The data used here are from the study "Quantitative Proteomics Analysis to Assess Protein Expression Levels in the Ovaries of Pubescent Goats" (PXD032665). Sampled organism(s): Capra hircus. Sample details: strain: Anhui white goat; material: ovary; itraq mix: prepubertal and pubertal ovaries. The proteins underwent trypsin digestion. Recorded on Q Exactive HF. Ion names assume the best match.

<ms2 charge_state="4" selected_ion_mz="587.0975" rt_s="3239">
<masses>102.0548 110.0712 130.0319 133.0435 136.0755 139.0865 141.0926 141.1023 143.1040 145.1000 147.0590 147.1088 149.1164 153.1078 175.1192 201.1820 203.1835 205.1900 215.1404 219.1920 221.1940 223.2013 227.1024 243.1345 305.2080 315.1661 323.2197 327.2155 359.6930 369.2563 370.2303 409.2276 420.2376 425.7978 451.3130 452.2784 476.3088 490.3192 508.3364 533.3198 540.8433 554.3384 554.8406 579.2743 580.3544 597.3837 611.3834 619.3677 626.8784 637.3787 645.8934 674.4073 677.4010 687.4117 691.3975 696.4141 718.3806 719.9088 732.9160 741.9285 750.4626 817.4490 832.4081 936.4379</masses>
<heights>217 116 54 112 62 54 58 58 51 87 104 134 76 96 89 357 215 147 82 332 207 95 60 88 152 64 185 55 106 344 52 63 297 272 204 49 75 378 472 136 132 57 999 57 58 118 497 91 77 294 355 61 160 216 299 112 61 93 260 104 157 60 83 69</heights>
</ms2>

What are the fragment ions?
m/z 102.0548: immonium E
m/z 133.0435: immonium C(cam)
m/z 243.1345: IE internal
m/z 305.2080: cleaved tag
m/z 369.2563: b1^2+
m/z 425.7978: b2^2+
m/z 451.3130: y1
m/z 490.3192: b3^2+
m/z 508.3364: y2
m/z 554.8406: b4^2+
m/z 611.3834: b5^2+
m/z 619.3677: y3-H2O
m/z 637.3787: y3
m/z 691.3975: b6^2+
m/z 732.9160: b7-H2O^2+
m/z 741.9285: b7^2+
m/z 750.4626: y4

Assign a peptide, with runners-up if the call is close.
(itraq8)-K(itraq8)IEELC(cam)TLLEGK(itraq8), confident

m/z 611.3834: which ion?
Assignment for m/z 611.3834: b5^2+, i.e. the first 5 residues (KIEEL), charge 2+.

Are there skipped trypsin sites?
The number of missed sites is 1: after K1.

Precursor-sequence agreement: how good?
Compared with the calculated m/z (587.1024), the error amounts to -8.3 ppm.

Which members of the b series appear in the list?
b1, b2, b3, b4, b5, b6 and b7.